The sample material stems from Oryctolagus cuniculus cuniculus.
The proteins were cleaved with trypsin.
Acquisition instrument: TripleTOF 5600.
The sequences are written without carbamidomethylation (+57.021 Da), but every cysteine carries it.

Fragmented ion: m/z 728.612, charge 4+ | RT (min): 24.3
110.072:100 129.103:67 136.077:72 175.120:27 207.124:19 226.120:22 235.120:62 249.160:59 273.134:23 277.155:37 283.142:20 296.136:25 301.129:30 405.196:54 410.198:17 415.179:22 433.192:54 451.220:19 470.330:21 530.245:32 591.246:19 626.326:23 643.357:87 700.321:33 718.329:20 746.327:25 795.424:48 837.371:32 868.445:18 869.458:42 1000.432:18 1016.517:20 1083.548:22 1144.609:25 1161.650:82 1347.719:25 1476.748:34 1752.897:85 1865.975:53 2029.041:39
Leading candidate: ESPHTGHHYIYLEADKFSRPGQSVR (0.90)
PTMs: none
Molecular formula: C129H191N39O39
Calculated monoisotopic mass: 2910.4161 Da
Share of listed intensity explained: 79%
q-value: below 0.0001
Organism: Oryctolagus cuniculus
Measured neutral mass: 2910.419 Da
Residues the ladder does not order: E1-H7, A14-D15, K16-R19, P20-V24
Peak assignments: 175.120 is y(1)+, 643.357 is y(6)+, 1161.650 is y(10)+, 1347.719 is y(12)+, 1476.748 is y(13)+, 795.424 is y(14)++, 1752.897 is y(15)+, 1865.975 is y(16)+, 2029.041 is y(17)+, 1083.548 is y(18)++, 746.327 is b(7)+, 718.329 is b(12)++, 626.326 is y(6)-NH3+, 869.458 is y(8)-NH3+, 1016.517 is y(9)-NH3+, 1144.609 is y(10)-NH3+, 868.445 is y(15)-NH3++, 591.246 is b(6)-H2O+, 433.192 is b(8)-H2O++, 207.124 is internal PH-CO, 235.120 is internal PH, 249.160 is internal YI-CO, 273.134 is internal HY-CO, 277.155 is internal YI, 296.136 is internal HTG, 301.129 is internal HY, 530.245 is internal PHTGH, 110.072 is Imm-H, 136.077 is Imm-Y